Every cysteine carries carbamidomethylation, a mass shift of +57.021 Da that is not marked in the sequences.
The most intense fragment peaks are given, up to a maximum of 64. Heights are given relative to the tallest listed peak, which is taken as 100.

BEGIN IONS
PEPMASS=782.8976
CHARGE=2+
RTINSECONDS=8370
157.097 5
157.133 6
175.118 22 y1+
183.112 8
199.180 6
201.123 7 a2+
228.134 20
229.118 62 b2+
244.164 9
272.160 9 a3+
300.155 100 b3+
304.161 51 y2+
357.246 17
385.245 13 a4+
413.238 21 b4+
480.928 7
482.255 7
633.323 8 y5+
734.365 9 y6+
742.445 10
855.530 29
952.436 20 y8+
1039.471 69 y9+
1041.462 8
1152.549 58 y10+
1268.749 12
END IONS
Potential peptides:
#1 IDAILSSMTITDER: confident, 99%
Modifications: none | Elemental formula: C65H113N17O25S | Precursor mass error: -0.5 ppm | Matched intensity: 76% | Bonds covered: 9 of 13 | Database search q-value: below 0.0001 | Source protein: L-arginine-binding protein (aotJ, G3XD47) | Observed mass: 1563.781 Da

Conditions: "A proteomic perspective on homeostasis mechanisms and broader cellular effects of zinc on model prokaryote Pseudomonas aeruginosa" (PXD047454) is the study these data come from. The sample was sourced from Pseudomonas aeruginosa PAO1. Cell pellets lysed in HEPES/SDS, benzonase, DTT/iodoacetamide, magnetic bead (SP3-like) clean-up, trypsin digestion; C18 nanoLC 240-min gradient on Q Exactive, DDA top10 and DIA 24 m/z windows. Sample conditions: material: cells; medium: M9 minimal medium; time: 16 h (mid-log phase). Digestion protease: trypsin. The mass spectrometer used for acquisition was Q Exactive.